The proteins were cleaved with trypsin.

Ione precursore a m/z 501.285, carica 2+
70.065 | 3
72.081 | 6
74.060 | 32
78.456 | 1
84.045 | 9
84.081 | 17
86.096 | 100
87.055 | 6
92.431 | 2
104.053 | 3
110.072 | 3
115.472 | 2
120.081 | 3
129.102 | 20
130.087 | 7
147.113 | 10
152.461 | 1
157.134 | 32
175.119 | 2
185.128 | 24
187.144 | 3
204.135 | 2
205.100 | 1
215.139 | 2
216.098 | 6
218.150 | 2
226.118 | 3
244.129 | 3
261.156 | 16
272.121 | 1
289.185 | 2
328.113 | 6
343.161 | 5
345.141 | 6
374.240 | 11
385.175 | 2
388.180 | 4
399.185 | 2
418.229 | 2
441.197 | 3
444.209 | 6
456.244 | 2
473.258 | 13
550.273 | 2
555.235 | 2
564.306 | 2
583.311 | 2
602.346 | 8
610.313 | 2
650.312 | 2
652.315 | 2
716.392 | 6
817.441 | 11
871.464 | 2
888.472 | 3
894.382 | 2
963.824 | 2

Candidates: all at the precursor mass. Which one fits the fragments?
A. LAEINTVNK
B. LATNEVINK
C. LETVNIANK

B - LATNEVINK. Matched b and y ions by option: 5 for A, 8 for B and 3 for C.

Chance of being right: 99%
Interpreted peaks: immonium V (72.081); immonium T (74.060); immonium E-H2O (84.045); immonium K-NH3 (84.081); immonium L/I (86.096); immonium N (87.055); y1-H2O (129.102); y1-NH3 (130.087); y1 (147.113); a2 (157.134); b2 (185.128); int TN (216.098); y2-NH3 (244.129); y2 (261.156); int NEV (343.161); int TNE (345.141); y3 (374.240); int TNEV (444.209); int NEVI (456.244); y5 (602.346); b6-H2O (610.313); y6 (716.392); y7 (817.441); y8 (888.472)